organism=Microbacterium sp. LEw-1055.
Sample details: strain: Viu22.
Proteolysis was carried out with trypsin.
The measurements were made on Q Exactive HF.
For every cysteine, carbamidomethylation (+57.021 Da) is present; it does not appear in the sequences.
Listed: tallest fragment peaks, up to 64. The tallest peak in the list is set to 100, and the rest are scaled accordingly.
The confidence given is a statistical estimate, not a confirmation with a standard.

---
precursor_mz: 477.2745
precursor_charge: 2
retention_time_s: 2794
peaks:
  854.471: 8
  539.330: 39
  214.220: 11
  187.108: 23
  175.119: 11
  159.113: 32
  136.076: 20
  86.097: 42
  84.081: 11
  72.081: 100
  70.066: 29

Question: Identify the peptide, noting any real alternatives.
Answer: VSVEPLGPR 99%

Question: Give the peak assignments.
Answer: imm P (70.066), imm V (72.081), imm L/I (86.097), a2 (159.113), y1 (175.119), b2 (187.108), y5 (539.330), y8 (854.471)

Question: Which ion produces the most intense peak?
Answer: m/z: 72.081 | Ion: imm V | Description: the immonium ion of valine

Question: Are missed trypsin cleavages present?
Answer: No missed cleavages.